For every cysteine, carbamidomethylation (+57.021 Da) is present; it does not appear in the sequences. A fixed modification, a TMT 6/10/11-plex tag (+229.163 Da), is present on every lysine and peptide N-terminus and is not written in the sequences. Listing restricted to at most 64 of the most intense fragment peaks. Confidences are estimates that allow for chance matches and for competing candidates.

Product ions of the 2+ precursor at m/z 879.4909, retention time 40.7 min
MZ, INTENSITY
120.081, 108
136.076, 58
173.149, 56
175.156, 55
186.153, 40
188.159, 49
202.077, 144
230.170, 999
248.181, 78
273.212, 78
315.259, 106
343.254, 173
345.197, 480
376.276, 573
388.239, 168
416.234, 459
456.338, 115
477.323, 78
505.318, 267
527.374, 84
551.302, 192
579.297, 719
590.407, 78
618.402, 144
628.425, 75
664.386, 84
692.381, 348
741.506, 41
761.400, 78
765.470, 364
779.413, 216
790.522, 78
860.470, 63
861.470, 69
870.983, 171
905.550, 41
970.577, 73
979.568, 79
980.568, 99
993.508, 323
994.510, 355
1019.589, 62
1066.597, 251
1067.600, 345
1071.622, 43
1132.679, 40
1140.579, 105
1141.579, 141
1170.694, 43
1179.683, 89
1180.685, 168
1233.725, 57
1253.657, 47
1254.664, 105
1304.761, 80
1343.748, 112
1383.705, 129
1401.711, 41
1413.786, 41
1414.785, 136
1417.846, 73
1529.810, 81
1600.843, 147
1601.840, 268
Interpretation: DAYISVDFLEK
Estimated probability: 0.99
Other possibilities: none
Modifications: only the fixed ones; Precursor mass error: +1.1 ppm; Explained intensity: 67%; Cleavages seen: 9 of 10; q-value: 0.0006; Precursor neutral mass: 1756.967 Da
Assigned peaks: {"120.081": "F immonium", "136.076": "Y immonium", "230.170": "tag ion", "345.197": "b1", "376.276": "y1", "388.239": "a2", "416.234": "b2", "505.318": "y2", "551.302": "a3", "579.297": "b3", "618.402": "y3", "664.386": "a4", "692.381": "b4", "761.400": "b5-H2O", "765.470": "y4", "779.413": "b5", "860.470": "b6-H2O", "861.470": "b6-H2O M+1", "870.983": "precursor-NH3 2+", "979.568": "y6", "993.508": "b7", "994.510": "b7 M+1", "1066.597": "y7", "1140.579": "b8", "1141.579": "b8 M+1", "1179.683": "y8", "1253.657": "b9", "1413.786": "y10"}

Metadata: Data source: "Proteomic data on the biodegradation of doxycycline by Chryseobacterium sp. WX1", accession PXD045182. Species sampled: Chryseobacterium sp. P567. A doxycycline-degrading bacterium, Chryseobacterium sp. WX1, was studied to understand the molecular basis of doxycycline degradation. Cells were grown in triplicate in degradation medium with or without doxycycline (50 mg/L) for 24 h, and proteomes were compared by TMT-labelled quantitative proteomics, with the pooled TMT sample fractionated into 14 runs. The proteins were cleaved with trypsin. Which instrument and fragmentation? Orbitrap Exploris 480 and HCD.